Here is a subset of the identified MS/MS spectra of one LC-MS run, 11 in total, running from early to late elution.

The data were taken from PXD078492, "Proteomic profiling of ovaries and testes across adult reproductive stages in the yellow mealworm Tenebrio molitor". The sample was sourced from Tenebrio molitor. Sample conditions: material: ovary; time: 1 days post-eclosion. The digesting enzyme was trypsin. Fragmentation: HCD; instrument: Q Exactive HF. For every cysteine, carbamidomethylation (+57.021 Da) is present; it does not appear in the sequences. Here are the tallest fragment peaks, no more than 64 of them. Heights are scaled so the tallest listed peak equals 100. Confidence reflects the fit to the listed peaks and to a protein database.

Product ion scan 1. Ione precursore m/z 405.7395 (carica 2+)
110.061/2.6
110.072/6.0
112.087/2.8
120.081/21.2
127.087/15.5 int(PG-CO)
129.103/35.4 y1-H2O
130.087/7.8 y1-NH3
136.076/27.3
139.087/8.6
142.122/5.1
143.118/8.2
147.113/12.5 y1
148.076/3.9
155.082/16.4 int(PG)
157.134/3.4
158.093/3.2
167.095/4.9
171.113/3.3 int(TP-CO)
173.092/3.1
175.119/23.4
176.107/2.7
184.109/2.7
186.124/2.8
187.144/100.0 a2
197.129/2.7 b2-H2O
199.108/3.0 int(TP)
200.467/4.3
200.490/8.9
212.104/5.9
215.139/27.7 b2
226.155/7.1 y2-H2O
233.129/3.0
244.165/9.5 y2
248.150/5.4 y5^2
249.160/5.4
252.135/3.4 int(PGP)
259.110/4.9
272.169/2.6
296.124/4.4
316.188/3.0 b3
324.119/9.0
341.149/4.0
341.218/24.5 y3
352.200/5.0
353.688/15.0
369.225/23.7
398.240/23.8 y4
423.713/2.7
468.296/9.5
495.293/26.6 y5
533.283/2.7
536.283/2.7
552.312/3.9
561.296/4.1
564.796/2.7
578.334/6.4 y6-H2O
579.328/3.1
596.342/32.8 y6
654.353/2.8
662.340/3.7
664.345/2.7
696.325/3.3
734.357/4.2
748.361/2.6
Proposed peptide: TITPGPPK (prob. 99%)
Monoisotopic mass: 809.4647 Da
Precursor mass error: -0.3 ppm
Source protein: C2HC/C3H-type domain-containing protein (GEV33_003076, A0A8J6LEC7)
Taxon: Tenebrio molitor
Observed mass: 809.464 Da
Stretches of unproven order: T1-I2

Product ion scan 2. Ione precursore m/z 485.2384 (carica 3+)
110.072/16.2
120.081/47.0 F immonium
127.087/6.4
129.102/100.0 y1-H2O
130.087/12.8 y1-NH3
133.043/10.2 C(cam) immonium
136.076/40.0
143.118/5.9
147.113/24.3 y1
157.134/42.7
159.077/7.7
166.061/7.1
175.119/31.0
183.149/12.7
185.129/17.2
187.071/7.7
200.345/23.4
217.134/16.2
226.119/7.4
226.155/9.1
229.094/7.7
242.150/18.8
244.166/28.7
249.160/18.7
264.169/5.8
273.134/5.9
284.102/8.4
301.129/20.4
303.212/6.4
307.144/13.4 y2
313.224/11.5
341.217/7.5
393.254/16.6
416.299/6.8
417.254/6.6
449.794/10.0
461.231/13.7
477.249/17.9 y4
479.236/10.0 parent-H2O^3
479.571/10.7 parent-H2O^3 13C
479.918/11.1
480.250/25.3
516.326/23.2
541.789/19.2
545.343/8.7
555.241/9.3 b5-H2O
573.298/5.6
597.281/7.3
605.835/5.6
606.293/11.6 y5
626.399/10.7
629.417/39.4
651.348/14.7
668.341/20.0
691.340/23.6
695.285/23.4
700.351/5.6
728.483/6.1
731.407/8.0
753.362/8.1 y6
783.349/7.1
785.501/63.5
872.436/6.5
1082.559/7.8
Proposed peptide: EEDKAKFEGLCK (prob. 90%)
Monoisotopic mass: 1452.6919 Da
Precursor mass error: +1.0 ppm
Observed mass: 1452.693 Da
Stretches of unproven order: E1-K6, G9-L10

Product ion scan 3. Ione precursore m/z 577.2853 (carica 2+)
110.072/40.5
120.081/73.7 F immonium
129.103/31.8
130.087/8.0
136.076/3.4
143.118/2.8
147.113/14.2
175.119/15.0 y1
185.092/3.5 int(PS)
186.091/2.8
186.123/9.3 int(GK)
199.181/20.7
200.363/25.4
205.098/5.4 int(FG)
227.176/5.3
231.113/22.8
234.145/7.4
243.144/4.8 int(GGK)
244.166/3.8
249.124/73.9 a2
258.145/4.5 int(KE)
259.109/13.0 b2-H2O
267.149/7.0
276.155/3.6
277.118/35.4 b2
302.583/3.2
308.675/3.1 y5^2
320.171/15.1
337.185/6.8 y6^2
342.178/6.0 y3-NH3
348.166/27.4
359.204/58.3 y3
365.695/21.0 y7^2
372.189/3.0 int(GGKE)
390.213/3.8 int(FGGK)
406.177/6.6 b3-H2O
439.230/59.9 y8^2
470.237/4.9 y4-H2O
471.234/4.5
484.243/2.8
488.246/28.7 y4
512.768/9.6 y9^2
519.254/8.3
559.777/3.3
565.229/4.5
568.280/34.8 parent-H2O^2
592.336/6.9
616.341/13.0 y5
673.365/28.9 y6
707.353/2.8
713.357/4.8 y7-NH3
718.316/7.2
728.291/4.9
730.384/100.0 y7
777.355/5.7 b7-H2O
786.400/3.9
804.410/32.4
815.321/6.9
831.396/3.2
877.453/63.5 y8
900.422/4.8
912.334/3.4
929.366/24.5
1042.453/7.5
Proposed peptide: EFFGGKEPSR (prob. 99%)
Monoisotopic mass: 1152.5564 Da
Precursor mass error: -0.3 ppm
Source protein: Heat shock protein 70 (GEV33_013191, A0A8J6H8C6)
Taxon: Tenebrio molitor
Observed mass: 1152.556 Da
Stretches of unproven order: P8-S9

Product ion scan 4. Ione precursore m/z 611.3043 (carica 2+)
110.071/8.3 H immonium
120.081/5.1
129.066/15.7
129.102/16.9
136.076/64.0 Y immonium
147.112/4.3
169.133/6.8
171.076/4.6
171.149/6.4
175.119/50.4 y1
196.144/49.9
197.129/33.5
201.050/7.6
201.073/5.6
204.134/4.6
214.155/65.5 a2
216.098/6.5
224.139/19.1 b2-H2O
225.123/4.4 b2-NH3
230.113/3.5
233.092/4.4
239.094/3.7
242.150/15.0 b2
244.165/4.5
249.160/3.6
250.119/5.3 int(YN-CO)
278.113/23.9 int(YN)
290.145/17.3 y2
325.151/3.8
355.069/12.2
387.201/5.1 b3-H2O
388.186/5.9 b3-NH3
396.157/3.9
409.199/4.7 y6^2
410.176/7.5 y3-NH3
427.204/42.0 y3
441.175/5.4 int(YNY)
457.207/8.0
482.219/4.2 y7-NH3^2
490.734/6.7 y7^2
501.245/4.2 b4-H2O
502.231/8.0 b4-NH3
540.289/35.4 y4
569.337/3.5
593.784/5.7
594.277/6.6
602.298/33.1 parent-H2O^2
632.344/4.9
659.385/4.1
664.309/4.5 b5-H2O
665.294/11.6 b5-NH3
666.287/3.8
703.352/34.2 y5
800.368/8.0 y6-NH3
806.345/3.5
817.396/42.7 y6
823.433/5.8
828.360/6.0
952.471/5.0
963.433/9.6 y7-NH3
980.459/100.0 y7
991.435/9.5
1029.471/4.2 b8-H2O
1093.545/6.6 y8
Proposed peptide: QIYNYIHDR (prob. 99%)
Monoisotopic mass: 1220.5938 Da
Precursor mass error: +0.2 ppm
Observed mass: 1220.594 Da
Stretches of unproven order: none

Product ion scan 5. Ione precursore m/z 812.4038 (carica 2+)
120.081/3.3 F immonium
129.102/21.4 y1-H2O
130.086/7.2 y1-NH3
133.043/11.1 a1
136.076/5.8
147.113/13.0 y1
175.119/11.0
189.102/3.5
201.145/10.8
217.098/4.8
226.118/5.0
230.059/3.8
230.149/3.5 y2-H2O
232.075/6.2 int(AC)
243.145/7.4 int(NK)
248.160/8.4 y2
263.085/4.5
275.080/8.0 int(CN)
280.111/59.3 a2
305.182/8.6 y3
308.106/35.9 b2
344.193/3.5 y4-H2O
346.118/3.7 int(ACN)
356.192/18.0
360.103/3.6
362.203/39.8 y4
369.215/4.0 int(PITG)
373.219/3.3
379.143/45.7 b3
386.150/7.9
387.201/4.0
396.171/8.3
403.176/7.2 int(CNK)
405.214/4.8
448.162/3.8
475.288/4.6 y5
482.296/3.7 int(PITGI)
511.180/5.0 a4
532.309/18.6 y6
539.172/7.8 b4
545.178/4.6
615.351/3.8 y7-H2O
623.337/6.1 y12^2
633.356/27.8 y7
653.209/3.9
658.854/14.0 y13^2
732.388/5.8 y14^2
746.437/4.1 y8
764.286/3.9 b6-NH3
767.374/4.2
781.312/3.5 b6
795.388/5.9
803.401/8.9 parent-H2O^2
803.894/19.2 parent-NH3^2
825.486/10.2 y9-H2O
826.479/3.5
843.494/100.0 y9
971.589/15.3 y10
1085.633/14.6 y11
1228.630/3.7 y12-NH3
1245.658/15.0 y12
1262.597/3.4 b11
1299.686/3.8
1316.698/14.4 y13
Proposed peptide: CFACNKPITGIGGTK (prob. 99%)
Monoisotopic mass: 1622.7909 Da
Precursor mass error: +1.3 ppm
Source protein: LIM zinc-binding domain-containing protein (GEV33_003168, A0A8J6LHY9)
Taxon: Tenebrio molitor
Observed mass: 1622.793 Da
Stretches of unproven order: none

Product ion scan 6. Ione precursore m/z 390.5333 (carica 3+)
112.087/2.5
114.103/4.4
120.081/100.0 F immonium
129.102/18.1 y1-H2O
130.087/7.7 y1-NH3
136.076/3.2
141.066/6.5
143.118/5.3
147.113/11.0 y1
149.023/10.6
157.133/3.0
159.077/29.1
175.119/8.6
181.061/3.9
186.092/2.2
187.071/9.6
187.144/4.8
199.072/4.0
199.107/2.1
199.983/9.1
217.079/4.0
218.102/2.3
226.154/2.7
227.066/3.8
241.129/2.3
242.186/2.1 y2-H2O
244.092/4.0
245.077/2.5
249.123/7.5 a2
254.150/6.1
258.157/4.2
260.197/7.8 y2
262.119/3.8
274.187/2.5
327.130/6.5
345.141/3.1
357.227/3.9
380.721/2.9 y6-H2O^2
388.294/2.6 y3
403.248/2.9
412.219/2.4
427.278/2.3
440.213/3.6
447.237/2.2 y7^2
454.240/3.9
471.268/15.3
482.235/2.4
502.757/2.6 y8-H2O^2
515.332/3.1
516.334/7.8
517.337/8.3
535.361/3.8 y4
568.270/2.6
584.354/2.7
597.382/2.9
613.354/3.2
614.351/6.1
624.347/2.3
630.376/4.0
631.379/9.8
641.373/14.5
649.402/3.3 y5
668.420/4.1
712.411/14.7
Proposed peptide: FEDENFKLK (prob. 99%)
Monoisotopic mass: 1168.5764 Da
Precursor mass error: +1.4 ppm
Source protein: Peptidyl-prolyl cis-trans isomerase (GEV33_011088, A0A8J6HC67)
Taxon: Tenebrio molitor
Observed mass: 1168.578 Da
Stretches of unproven order: F1-E2, D3-E4

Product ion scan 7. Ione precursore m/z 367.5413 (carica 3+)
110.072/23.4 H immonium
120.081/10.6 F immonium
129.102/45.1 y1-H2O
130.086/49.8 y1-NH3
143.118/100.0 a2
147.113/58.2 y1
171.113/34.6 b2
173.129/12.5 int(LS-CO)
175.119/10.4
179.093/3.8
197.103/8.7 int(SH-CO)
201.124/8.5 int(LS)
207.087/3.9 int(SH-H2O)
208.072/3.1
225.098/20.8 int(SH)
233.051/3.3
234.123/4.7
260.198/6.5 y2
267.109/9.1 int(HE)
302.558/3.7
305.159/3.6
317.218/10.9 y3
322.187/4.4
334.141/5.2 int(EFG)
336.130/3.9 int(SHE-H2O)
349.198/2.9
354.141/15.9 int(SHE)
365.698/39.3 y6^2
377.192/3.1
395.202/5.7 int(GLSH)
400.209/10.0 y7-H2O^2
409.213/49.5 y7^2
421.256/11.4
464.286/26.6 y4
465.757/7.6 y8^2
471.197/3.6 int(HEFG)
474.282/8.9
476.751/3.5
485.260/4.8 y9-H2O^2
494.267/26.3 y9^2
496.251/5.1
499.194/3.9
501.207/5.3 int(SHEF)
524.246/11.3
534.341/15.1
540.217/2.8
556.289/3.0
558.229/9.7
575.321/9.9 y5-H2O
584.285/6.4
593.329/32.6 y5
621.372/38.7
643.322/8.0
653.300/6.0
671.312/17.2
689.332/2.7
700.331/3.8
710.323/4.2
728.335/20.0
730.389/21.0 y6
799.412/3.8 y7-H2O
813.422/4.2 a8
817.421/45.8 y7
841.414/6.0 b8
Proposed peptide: LGLSHEFGLK (prob. 99%)
Monoisotopic mass: 1099.6026 Da
Precursor mass error: -0.5 ppm
Source protein: Apolipophorin (GEV33_014302, A0A8J6LD42)
Taxon: Tenebrio molitor
Observed mass: 1099.602 Da
Stretches of unproven order: none

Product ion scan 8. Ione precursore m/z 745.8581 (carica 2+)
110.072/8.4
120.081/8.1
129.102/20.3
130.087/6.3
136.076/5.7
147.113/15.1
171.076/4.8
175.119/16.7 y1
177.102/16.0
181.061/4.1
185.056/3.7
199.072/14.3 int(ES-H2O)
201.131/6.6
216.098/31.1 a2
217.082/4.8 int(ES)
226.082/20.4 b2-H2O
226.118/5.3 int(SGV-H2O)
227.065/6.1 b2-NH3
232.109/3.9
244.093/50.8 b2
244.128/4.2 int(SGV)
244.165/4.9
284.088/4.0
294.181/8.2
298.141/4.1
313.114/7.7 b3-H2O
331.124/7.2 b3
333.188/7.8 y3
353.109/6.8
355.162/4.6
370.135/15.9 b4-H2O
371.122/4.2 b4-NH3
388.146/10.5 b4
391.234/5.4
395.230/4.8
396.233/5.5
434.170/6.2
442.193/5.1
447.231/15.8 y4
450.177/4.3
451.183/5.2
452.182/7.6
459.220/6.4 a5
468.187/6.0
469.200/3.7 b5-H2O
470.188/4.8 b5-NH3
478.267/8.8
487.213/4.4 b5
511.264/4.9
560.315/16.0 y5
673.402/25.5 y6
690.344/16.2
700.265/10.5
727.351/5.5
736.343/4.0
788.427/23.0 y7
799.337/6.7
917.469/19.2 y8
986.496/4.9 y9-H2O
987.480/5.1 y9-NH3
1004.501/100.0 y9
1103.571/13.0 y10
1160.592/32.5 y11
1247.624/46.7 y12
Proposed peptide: NESGVSEDLLNSAR (prob. 99%)
Monoisotopic mass: 1489.7009 Da
Precursor mass error: +0.5 ppm
Source protein: Uncharacterized protein (GEV33_006799, A0A8J6HJX3)
Taxon: Tenebrio molitor
Observed mass: 1489.702 Da
Stretches of unproven order: N1-E2, S12-A13

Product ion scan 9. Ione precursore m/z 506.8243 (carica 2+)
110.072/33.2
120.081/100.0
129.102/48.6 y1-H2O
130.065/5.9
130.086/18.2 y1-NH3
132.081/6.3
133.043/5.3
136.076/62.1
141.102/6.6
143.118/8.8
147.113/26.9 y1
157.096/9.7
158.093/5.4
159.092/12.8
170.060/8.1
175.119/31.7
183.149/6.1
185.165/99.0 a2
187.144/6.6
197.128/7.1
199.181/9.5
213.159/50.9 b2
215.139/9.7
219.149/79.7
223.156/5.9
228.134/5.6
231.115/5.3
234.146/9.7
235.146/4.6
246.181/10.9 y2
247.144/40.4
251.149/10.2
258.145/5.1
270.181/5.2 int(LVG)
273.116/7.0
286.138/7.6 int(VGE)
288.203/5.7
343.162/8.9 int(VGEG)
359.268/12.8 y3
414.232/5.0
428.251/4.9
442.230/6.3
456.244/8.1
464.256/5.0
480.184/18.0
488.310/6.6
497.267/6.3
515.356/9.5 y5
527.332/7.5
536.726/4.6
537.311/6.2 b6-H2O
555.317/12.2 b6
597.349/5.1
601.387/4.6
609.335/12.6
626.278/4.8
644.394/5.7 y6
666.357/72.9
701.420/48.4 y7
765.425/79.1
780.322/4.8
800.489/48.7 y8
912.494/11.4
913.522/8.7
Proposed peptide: VLVGEGVLVK (prob. 99%)
Monoisotopic mass: 1011.6328 Da
Precursor mass error: +1.2 ppm
Source protein: E3 ubiquitin-protein ligase Topors (GEV33_012156, A0A8J6HAS3)
Taxon: Tenebrio molitor
Observed mass: 1011.634 Da
Stretches of unproven order: V1-L2
Likely interfering peptide: VFVGGLTYR [z=2] - y1 175.119, b2 247.144, y5 609.335, y6 666.357, y7 765.425, y8 912.494

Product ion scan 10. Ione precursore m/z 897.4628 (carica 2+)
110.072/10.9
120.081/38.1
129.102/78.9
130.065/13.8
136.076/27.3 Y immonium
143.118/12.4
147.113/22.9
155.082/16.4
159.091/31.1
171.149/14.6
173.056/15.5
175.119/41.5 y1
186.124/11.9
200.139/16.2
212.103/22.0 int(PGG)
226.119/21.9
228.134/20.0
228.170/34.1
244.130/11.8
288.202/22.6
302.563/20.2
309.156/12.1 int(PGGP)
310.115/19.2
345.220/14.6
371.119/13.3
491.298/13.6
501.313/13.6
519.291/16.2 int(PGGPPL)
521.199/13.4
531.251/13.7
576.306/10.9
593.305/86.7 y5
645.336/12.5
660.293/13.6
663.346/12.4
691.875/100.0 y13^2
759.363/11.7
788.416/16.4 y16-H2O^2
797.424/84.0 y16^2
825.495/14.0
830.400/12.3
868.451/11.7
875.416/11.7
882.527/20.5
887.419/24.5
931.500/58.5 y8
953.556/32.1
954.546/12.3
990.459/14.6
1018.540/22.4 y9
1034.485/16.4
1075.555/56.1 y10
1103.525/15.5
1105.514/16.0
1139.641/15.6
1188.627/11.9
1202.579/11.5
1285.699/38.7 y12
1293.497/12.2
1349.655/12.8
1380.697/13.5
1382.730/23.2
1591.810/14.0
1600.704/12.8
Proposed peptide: AEPGGPPLGSPQLPGYTR (prob. 99%)
Monoisotopic mass: 1792.9108 Da
Precursor mass error: +0.1 ppm
Source protein: Moesin/ezrin/radixin homolog 1 (GEV33_008956, A0A8J6LA58)
Taxon: Tenebrio molitor
Observed mass: 1792.911 Da
Stretches of unproven order: A1-E2, P3-G5, P7-L8, P11-L13, P14-T17

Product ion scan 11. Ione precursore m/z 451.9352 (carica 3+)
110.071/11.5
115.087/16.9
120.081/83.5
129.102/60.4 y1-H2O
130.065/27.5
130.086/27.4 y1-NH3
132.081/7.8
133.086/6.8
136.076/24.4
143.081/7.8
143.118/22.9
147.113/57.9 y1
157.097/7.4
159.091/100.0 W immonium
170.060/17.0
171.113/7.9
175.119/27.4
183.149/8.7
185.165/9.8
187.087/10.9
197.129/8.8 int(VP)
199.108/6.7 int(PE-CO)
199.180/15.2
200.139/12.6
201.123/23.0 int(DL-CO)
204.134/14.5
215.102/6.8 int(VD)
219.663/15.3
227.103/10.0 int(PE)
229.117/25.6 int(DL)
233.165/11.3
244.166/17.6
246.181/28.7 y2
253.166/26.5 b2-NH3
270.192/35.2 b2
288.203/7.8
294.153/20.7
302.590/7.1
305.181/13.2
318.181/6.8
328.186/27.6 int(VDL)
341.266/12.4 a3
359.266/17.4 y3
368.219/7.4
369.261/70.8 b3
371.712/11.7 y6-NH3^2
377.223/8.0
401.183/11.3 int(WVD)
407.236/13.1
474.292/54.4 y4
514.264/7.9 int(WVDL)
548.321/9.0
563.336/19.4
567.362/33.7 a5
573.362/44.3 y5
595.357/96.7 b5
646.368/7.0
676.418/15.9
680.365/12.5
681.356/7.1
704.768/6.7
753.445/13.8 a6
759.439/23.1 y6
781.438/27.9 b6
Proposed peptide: LRVPEWVDLVK (prob. 99%)
Monoisotopic mass: 1352.7816 Da
Precursor mass error: +1.6 ppm
Source protein: 40S ribosomal protein S19a (GEV33_007416, A0A8J6LIV2)
Taxon: Tenebrio molitor
Observed mass: 1352.784 Da
Stretches of unproven order: L1-R2, P4-E5